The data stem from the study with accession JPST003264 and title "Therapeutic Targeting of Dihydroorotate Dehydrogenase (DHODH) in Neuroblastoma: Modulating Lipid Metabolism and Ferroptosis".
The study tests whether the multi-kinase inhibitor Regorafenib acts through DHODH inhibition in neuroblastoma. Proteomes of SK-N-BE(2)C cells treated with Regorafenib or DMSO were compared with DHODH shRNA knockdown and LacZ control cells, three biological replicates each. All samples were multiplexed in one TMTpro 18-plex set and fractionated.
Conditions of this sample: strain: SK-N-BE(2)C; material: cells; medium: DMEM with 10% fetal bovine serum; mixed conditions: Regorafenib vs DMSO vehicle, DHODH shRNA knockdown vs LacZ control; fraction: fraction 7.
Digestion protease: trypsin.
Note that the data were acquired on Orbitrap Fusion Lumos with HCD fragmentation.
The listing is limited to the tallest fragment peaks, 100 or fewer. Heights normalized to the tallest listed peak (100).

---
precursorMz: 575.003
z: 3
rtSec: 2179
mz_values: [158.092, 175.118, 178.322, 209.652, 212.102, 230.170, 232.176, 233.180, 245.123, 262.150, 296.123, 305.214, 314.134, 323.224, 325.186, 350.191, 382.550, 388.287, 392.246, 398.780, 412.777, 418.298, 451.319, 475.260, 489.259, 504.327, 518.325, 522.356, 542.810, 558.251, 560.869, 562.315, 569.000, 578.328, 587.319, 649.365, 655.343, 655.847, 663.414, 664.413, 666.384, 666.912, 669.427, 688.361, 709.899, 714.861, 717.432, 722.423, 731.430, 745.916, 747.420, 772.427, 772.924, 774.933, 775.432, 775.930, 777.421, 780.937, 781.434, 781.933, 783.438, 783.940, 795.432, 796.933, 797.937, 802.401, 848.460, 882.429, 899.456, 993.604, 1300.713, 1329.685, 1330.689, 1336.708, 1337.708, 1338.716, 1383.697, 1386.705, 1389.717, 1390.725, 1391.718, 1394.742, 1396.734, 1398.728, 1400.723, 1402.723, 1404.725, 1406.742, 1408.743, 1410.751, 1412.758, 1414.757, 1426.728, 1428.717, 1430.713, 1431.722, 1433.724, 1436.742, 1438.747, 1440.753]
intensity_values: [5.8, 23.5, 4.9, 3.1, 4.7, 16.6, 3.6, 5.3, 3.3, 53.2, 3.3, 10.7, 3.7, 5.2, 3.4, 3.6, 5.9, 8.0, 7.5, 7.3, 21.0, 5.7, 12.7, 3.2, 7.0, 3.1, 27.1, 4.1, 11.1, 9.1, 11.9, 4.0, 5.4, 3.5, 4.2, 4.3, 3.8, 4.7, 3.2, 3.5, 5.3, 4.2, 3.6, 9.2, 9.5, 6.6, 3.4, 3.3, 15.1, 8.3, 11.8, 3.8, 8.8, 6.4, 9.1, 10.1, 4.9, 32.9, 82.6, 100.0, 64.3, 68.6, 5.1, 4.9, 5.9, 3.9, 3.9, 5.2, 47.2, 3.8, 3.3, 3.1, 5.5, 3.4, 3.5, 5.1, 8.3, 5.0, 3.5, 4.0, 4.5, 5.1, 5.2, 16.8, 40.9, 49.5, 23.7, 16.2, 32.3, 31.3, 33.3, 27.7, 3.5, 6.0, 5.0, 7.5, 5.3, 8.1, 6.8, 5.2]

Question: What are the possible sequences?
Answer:
  [TMTpro]-SK[TMTpro]PNLPSESR [very strong]

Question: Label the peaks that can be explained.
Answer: 158.092 = y1-NH3+; 175.118 = y1+; 245.123 = y2-NH3+; 262.150 = y2+; 296.123 = internal PSE-H2O; 305.214 = cleaved tag; 314.134 = internal PSE; 325.186 = internal PNL; 392.246 = b1+; 412.777 = b2++; 518.325 = b4++; 558.251 = y5-NH3+; 569.000 = precursor-H2O+++; 666.384 = y9++; 666.912 = b7++; 688.361 = y6+; 722.423 = b8-H2O++; 731.430 = b8++; 802.401 = y7+; 882.429 = y8-NH3+; 899.456 = y8+

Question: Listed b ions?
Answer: b1, b2, b4, b7 and b8.

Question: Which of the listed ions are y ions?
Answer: y1, y2, y6, y7, y8 and y9.

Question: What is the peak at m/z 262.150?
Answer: The ion at m/z 262.150 is y2+, corresponding to the last 2 residues (SR), charge 1+.